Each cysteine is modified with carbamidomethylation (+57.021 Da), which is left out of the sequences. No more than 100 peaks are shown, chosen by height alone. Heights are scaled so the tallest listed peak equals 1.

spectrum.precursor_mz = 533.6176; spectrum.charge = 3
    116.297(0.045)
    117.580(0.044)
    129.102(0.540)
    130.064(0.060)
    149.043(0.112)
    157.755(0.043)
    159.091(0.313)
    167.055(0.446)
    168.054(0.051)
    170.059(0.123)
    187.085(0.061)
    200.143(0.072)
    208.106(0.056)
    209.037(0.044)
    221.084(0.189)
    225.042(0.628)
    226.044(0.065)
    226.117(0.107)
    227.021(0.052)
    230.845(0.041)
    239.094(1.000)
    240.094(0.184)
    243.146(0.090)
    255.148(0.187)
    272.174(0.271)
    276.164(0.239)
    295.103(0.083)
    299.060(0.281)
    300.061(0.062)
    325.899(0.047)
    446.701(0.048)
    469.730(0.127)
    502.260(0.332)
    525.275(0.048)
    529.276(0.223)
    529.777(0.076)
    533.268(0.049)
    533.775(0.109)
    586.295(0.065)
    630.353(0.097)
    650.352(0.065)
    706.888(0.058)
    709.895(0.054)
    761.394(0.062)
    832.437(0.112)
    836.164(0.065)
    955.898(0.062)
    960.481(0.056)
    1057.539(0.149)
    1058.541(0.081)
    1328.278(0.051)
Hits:
1) WIKNPQAMKPETR (99%)
Modified residues: none; Chemical formula: C71H115N21O19S; Matched intensity: 30%; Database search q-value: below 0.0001; Organism: Nitrospira moscoviensis; Observed mass: 1597.831 Da; Order not shown by the fragments: P10-E11, T12-R13
Assigned peaks:
159.091,imm. W
272.174,a2
276.164,y2
502.260,y4
525.275,b4-NH3
529.276,y9(2+)
529.777,y9(2+) isotope
586.295,y10(2+)
630.353,y5
650.352,y11(2+)
706.888,y12(2+)
761.394,y6
832.437,y7
960.481,y8
1057.539,y9
1058.541,y9 isotope

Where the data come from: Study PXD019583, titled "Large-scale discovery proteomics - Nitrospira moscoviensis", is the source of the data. Biological source: Nitrospira moscoviensis. Sample details: run type: fraction series; strain: M-1; genome: NZ_CP011801.1; material: cells; medium: NOB mineral salts medium with nitrite; setting: membrane bioreactor, steady state; extract: soluble protein fraction, high pH reversed-phase fractionated; fraction: high pH fraction 6. Protease for the digest: trypsin. The measurements were made on Q Exactive.